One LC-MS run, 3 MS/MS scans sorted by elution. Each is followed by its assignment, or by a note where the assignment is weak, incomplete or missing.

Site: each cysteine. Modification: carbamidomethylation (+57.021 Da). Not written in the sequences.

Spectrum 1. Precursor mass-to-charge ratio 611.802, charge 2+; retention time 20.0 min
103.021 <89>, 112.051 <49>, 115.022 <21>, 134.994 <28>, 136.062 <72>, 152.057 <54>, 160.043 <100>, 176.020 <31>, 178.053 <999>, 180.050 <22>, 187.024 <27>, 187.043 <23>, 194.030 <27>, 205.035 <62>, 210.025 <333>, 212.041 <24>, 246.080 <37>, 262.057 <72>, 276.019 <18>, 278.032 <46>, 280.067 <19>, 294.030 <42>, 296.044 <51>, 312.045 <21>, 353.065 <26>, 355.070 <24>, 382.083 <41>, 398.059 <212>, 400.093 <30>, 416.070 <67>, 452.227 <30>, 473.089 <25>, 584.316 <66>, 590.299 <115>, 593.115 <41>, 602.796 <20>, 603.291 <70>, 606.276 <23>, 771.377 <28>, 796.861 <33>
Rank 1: no confident match

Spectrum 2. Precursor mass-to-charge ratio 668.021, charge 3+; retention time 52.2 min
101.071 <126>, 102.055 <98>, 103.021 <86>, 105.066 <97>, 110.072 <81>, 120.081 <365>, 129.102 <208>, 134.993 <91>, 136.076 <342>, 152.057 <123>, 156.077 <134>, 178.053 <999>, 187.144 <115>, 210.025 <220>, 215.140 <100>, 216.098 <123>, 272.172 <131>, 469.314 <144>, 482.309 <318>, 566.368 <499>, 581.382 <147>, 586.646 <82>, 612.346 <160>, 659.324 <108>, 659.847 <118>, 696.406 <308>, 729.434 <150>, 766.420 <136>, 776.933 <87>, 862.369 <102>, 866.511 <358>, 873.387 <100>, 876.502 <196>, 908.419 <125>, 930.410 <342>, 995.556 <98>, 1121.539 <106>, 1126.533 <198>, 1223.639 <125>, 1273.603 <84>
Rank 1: no confident match

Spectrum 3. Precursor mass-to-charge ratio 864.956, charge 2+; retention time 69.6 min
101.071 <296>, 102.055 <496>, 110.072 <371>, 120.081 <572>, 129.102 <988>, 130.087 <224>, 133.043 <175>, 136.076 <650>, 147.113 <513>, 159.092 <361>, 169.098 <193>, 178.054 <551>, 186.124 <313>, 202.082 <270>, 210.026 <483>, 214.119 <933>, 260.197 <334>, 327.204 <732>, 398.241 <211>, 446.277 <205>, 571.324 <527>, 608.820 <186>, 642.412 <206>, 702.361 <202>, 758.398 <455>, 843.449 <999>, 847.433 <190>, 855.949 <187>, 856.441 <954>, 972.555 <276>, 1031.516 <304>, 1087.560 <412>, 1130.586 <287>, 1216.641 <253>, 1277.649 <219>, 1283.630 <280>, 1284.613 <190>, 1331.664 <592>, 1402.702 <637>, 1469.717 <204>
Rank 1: (carb)-GILADEDSSRPVWLK
Probability correct: 85%
Other candidates: another sequence or form (confidence 15%)
Fragment matches: y1-H2O = 129.102, parent-NH3^2+ = 856.441, b2 = 214.119, b3 = 327.204, y12 = 1402.702, y11 = 1331.664, y1 = 147.113, Imm-E = 102.055, y13^2+ = 758.398, Imm-W = 159.092, y2 = 260.197, a2 = 186.124, b12 = 1283.630, y8 = 972.555, y10 = 1216.641, y1-NH3 = 130.087, b4 = 398.241, y3 = 446.277, b13 = 1469.717, parent-H2O^2+ = 855.949, y10^2+ = 608.820

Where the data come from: Material from Homo sapiens was analysed. The sample: genotype: PCSK1 and PCSK2 double knockout. Peptides were generated by digestion with trypsin. Acquisition instrument: Orbitrap Exploris 480.